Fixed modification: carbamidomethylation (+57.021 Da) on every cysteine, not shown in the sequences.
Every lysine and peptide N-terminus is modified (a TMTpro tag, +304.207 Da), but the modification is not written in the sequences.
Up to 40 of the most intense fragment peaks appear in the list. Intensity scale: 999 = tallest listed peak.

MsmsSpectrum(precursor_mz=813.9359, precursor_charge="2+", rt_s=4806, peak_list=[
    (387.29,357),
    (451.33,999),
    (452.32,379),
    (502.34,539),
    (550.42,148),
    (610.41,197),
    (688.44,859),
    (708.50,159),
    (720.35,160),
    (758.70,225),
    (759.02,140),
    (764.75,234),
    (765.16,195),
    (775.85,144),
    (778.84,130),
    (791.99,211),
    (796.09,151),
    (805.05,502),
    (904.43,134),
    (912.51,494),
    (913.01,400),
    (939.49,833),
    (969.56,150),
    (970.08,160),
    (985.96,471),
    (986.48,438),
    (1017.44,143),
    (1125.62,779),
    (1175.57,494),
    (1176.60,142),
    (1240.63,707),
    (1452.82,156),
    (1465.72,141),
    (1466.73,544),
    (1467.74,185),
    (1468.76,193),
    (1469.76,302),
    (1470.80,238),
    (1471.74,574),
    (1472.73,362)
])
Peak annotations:
- y(3) +LVR, 387.29
- y(4) +D, 502.34
- y(6) +AD, 688.44
- y(8) +TD, 904.43
- y(9) +L, 1017.44
- y(11) +GT, 1175.57
- b(3) +FGT, 610.41
- b(6) +LTD, 939.49
- b(8) +AD, 1125.62
- b(9) +D, 1240.63
- b(11) +LV, 1452.82
- p-H2O++, 805.05
- y(11) 13C, 1176.60
Call: FGTLTDADDLVR
Match confidence: 99%
Mods: only the fixed ones | Chemical formula: C65[13C]7H116N16[15N]2O24 | Intensity explained: 42% | Bonds covered: 7 of 11 | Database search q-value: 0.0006 | Organism: Streptomyces formicae | Observed mass: 1625.857 Da | Cleavage: one end was not made by the enzyme

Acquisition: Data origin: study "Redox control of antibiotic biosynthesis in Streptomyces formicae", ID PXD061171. The sample was obtained from Streptomyces formicae. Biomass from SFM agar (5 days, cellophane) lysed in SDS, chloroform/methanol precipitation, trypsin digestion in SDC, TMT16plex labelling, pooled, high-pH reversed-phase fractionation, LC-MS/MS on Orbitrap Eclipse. The sample: material: whole-cell biomass; medium: SFM agar; time: 5 days growth. enzyme=trypsin. The mass spectrometer used was Orbitrap Eclipse, with CID as the fragmentation method. Expect fragment mass errors of up to 0.5 m/z.